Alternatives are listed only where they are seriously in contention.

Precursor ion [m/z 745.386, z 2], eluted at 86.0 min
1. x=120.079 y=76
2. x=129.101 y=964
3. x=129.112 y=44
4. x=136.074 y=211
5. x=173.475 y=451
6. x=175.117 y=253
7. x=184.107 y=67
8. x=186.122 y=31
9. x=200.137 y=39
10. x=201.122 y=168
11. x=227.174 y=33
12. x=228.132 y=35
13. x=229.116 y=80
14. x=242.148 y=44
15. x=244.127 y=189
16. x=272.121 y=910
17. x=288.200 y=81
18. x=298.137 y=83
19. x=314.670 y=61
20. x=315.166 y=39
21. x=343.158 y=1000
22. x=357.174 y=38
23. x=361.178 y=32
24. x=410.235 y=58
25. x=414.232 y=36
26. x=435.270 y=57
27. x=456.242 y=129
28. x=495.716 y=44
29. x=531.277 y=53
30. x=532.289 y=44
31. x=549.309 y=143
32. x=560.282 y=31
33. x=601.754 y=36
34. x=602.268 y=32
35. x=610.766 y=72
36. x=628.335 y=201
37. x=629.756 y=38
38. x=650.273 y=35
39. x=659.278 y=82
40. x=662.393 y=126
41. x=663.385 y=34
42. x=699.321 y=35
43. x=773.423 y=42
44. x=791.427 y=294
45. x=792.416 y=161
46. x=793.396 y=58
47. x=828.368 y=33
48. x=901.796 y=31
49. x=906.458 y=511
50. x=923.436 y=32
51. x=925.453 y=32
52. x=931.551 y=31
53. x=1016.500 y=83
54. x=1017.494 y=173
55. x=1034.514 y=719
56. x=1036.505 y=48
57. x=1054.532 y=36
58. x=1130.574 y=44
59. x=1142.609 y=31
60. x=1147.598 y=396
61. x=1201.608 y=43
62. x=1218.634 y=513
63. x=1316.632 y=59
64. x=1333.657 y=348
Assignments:
m/z 175.117: y_1
m/z 288.200: y_2
m/z 435.270: y_3
m/z 549.309: y_4
m/z 662.393: y_5
m/z 791.427: y_6
m/z 906.458: y_7
m/z 1034.514: y_8
m/z 1147.598: y_9
m/z 1218.634: y_10
m/z 1333.657: y_11
m/z 272.121: b_2
m/z 343.158: b_3
m/z 456.242: b_4
m/z 699.321: b_6
m/z 828.368: b_7
m/z 773.423: y_6-H2O
m/z 1016.500: y_8-H2O
m/z 1017.494: y_8-NH3
m/z 1130.574: y_9-NH3
m/z 1201.608: y_10-NH3
m/z 1316.632: y_11-NH3
m/z 923.436: b_8-H2O
m/z 129.101: a_1
m/z 244.127: a_2
m/z 315.166: a_3
m/z 200.137: internal-IN-CO
m/z 228.132: internal-IN
m/z 242.148: internal-LQ
m/z 357.174: internal-LQD
m/z 120.079: imm. F
m/z 129.112: imm. R
Matches: {"(cam)-VDALQDEINFLR": 0.85}
Modified residues: carbamidomethylation on the N-terminus | Elemental formula: C65H104N18O22 | Theoretical neutral mass: 1488.7573 Da | From protein: Keratin, type II cytoskeletal 8 (H4Q32_012268, A0ABQ8MPB2) | Protein positions: 249-260 | Organism: Labeo rohita | Precursor neutral mass: 1488.757 Da

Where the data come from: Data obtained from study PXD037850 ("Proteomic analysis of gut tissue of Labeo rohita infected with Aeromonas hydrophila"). The sample under study is from Labeo rohita. Experimental condition: material: intestine tissue; treatment: vehicle (PBS injection); time: 48 hours post infection. The proteins were cleaved with trypsin. These are HCD spectra acquired on Orbitrap Fusion.